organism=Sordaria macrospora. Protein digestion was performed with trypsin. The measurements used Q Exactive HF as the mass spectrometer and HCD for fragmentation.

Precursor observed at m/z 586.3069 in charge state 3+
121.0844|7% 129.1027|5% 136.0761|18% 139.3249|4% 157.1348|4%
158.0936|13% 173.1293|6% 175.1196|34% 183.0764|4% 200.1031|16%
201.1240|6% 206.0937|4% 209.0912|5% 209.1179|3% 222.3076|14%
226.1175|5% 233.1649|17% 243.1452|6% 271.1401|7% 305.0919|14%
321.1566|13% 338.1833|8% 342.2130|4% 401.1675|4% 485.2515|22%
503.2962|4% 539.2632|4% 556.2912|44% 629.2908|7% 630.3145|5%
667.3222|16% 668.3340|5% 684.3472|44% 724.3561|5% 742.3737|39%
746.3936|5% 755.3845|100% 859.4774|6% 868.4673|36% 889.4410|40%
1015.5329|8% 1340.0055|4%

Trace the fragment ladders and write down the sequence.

Precursor record: m/z 586.3069 | charge 3+ | neutral mass 1755.899 Da.

Start at 19.018 (water plus a proton) and follow the y series from the C-terminus:
y1 175.1196: +156.1018 = R
y2 338.1833: +163.0637 = Y
y3 485.2515: +147.0682 = F
y4 556.2912: +71.0397 = A
y5 684.3472: +128.0560 = Q
y6 755.3845: +71.0373 = A
y7 868.4673: +113.0828 = L/I
y8 1015.5329: +147.0656 = F
Whole peptide (MH+) minus the last y ion: 741.37 = residues not identified by this step

Stepping through the b ions from the N-terminus, beginning from a proton (1.007):
b2 243.1452: +242.1379 = tentatively E + L/I, or K + N, order unknown
b3 342.2130: +99.0678 = V
b(n) 629.2908: +287.0778 = residues not identified by this step
b(n) 742.3737: +113.0829 = L/I
b(n) 889.4410: +147.0673 = F

Sequence with mass gaps: <gap 242.1379>V<gap 287.0778>LFLAQAFYR. Leu and Ile weigh the same, so both are written L.

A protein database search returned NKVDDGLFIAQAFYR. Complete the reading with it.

NK weighs 242.138, for the gap of 242.1379.
DDG weighs 287.075, for the gap of 287.0778.
The peptide's calculated mass is 1755.894 Da.

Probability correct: 99%
Annotated peaks:
* 175.1196 = y1
* 338.1833 = y2
* 485.2515 = y3
* 556.2912 = y4
* 684.3472 = y5
* 755.3845 = y6
* 868.4673 = y7
* 1015.5329 = y8
* 243.1452 = b2
* 342.2130 = b3
* 629.2908 = b6
* 742.3737 = b7
* 889.4410 = b8
* 158.0936 = y1-NH3
* 321.1566 = y2-NH3
* 539.2632 = y4-NH3
* 667.3222 = y5-NH3
* 226.1175 = b2-NH3
* 724.3561 = b7-H2O
* 200.1031 = int. AQ
* 271.1401 = int. AQA
* 401.1675 = int. DDGL
* 136.0761 = immonium Y